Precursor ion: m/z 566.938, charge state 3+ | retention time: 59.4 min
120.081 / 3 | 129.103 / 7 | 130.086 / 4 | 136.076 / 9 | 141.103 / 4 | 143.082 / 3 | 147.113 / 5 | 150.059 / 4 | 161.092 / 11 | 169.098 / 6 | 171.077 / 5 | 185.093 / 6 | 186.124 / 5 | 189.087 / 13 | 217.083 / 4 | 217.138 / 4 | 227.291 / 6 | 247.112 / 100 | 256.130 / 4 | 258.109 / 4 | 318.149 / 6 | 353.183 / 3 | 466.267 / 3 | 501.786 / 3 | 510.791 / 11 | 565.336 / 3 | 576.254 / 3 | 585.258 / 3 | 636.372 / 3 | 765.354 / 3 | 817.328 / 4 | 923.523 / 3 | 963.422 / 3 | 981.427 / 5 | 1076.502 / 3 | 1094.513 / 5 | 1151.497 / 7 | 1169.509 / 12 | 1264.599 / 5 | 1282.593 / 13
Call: TSSETSSHPPGTIVAPM
Conf.: 90%
PTMs: none
Elemental formula: C71H115N19O27S
Explained intensity: 69%
Bonds covered: 7 of 16
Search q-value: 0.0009
Termini: one end was not made by the enzyme
Stretches of unproven order: T1-S2, S3-H8, P9-T12
Fragment matches:
247.112 → y2
1282.593 → b13
189.087 → b2
1169.509 → b12
161.092 → a2
1151.497 → b12-H2O
169.098 → int(AP)
318.149 → y3
171.077 → b2-H2O
141.103 → int(AP-CO)
817.328 → b8
217.083 → int(SE)
258.109 → b3-H2O
150.059 → y1
256.130 → int(PGT)
466.267 → int(PPGTI)
565.336 → int(PPGTIV)
585.258 → b12^2+
576.254 → b12-H2O^2+
353.183 → int(PPGT)

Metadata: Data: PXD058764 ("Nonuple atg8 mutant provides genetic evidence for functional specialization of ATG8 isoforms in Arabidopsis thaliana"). Organism of origin: Arabidopsis thaliana. The digestion used trypsin. Instrument: Orbitrap Exploris 480, HCD.